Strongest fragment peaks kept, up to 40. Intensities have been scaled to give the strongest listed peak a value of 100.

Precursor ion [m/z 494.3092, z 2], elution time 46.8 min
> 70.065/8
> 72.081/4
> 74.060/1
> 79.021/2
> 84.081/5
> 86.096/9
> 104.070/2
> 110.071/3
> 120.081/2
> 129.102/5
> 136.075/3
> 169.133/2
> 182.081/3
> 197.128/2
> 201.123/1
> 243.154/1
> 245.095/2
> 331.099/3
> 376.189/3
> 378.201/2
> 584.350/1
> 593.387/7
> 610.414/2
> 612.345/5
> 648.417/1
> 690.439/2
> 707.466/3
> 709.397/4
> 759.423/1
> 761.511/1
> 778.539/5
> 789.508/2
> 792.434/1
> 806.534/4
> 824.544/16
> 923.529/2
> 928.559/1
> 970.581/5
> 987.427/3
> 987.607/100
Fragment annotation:
182.081,y1+
378.201,y3+
610.414,b5+
707.466,b6+
806.534,b7+
593.387,b5-NH3+
690.439,b6-NH3+
789.508,b7-NH3+
778.539,a7+
987.607,precursor+
70.065,immonium P
72.081,immonium V
86.096,immonium L/I
136.075,immonium Y
Putative peptide: RARLLPVY, probability 90%
Modifications: none
Matched intensity: 67%
Bond coverage: 3 of 7
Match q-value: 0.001
From protein: Adenosine deaminase 2 (ADA2, Q9NZK5)
Taxon: Homo sapiens
Measured neutral mass: 986.604 Da

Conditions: Species listed for the study: Homo sapiens and Human immunodeficiency virus 1. HLA class I-peptide complexes immunoprecipitated with W6/32 from infected cells, acid-eluted, RP-HPLC pre-fractionated into odd/even pools; nanoLC C18 60 min gradient, Q Exactive HF-X DDA, HCD. Experimental condition: strain: CD4.221-C*12:02; material: B lymphoblastoid cells; treatment: HIV-1 NL4-3 infection; genotype: virus wild type; time: 3 days post infection; extract: HLA class I peptides (W6/32 immunoprecipitation); fraction: odd fraction pool. These peptides were analyzed without prior protease digestion.